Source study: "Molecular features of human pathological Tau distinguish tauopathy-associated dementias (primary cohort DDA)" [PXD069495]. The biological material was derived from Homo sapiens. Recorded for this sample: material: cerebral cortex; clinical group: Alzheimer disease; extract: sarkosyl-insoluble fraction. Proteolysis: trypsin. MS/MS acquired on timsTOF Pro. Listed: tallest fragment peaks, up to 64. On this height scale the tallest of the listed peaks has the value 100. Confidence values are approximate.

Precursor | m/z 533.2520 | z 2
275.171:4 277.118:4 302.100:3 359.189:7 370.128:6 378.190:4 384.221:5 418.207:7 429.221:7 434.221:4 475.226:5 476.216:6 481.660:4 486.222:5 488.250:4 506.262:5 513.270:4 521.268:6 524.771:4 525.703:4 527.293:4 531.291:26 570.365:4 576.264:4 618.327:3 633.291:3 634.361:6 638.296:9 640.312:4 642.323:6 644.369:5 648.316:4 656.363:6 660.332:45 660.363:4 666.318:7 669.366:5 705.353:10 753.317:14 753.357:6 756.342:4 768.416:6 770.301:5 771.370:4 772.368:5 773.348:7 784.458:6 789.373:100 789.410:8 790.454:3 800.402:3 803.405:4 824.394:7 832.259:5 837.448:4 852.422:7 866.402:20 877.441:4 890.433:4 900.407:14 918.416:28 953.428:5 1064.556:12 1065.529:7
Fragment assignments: 418.21 (y3 +NER) | 531.29 (y4 +L) | 660.33 (y5 +E) | 789.37 (y6 +E) | 918.42 (y7 +E) | 277.12 (b2 +FE) | 513.27 (y4-H2O) | 642.32 (y5-H2O) | 771.37 (y6-H2O) | 900.41 (y7-H2O) | 486.22 (internal-EELN)
Assignment: FEEELNER
Estimated probability: 0.99
Elemental formula: C45H68N12O18; Monoisotopic mass: 1064.4775 Da; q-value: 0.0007; Stretches of unproven order: N6-R8